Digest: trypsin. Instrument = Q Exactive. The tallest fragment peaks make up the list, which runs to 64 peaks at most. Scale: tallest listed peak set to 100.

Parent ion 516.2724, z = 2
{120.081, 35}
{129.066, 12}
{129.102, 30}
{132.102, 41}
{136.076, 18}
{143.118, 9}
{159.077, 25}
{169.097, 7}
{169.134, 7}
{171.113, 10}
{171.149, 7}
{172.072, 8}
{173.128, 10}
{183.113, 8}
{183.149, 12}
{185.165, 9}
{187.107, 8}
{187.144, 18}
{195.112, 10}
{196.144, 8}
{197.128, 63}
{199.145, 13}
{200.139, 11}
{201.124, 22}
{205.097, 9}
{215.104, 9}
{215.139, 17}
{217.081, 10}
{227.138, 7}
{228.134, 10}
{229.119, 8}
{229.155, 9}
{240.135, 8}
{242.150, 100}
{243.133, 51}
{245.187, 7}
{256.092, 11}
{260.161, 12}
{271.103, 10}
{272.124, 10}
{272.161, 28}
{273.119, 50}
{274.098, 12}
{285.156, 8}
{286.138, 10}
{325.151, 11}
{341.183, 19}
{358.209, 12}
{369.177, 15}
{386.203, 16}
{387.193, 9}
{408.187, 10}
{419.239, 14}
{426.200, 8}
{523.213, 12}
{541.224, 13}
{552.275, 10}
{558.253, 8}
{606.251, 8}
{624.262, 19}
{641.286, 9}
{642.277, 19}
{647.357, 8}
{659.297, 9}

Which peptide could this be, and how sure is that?
TGNLGDTIQI
Confidence: confident

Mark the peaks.
132.102  y1
159.077  b2
242.150  y2-H2O
243.133  y2-NH3
256.092  b3-NH3
260.161  y2
273.119  b3
285.156  internal-GNL
286.138  internal-LGD
358.209  a4
369.177  b4-NH3
386.203  b4
426.200  b5-NH3
541.224  b6-NH3
558.253  b6
641.286  b7-H2O
642.277  b7-NH3
659.297  b7